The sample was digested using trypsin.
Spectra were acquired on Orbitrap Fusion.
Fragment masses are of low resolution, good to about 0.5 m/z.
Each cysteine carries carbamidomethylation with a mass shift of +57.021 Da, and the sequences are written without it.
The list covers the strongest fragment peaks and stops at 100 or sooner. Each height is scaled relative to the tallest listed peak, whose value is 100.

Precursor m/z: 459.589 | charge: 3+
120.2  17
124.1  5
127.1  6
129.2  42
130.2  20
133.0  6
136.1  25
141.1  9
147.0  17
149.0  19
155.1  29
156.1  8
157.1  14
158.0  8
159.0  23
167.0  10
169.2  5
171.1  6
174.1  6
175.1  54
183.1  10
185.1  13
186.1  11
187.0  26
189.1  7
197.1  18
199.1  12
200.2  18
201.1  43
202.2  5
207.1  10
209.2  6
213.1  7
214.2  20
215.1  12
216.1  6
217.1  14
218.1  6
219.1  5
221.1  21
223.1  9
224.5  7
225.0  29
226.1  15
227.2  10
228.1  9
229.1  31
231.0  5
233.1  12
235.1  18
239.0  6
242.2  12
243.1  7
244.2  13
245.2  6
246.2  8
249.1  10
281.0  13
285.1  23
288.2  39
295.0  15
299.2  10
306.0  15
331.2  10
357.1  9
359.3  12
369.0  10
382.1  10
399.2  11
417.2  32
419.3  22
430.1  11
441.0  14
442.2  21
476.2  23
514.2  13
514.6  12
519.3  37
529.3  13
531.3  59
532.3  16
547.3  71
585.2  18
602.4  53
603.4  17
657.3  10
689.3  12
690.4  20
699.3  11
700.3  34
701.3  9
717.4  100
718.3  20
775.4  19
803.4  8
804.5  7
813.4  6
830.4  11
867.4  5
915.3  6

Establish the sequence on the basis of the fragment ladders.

A neutral mass of 1375.745 Da follows from the precursor at m/z 459.589 with charge 3+.

y ions, from the C-terminus, starting at water plus a proton (19.018):
y1 175.1: +156.1 = R
y2 288.2: +113.1 = L/I
y3 417.2: +129.0 = E
y4 531.3: +114.1 = N
y5 602.4: +71.1 = A
y6 717.4: +115.0 = D
y7 830.4: +113.0 = L/I
Gap between the last y ion and the whole peptide (MH+): 546.4 = residues left unassigned

b series, N-terminal residue first, counted from a proton (1.007):
b2 242.2: +241.2 = possibly K/Q + L/I
b4 476.2: +234.0 = possibly A + Y, or F + S, or H + P, or M(+15.99) + S
b5 547.3: +71.1 = A
b7 775.4: +228.1 = possibly D + L/I, or E + V, or M + P, or N + N

Together the steps give [gap 241.2][gap 234.0]ALDANELR, with each open stretch written as its mass. L stands for leucine or isoleucine, which have the same mass.

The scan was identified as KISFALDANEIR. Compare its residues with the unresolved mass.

The gap of 241.2 is KI, calculated 241.179.
The gap of 234.0 is SF, calculated 234.100.
Peptide mass: 1375.746 Da (calculated).

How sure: 0.99
Peak annotations: 157.1 is y1-H2O | 175.1 is y1 | 209.2 is y3^2 | 214.2 is a2 | 242.2 is b2 | 288.2 is y2 | 359.3 is y6^2 | 399.2 is y3-H2O | 417.2 is y3 | 476.2 is b4 | 519.3 is a5 | 529.3 is b5-H2O | 531.3 is y4 | 532.3 is y4 13C | 547.3 is b5 | 602.4 is y5 | 603.4 is y5 13C | 717.4 is y6 | 718.3 is y6 13C | 775.4 is b7 | 813.4 is y7-NH3 | 830.4 is y7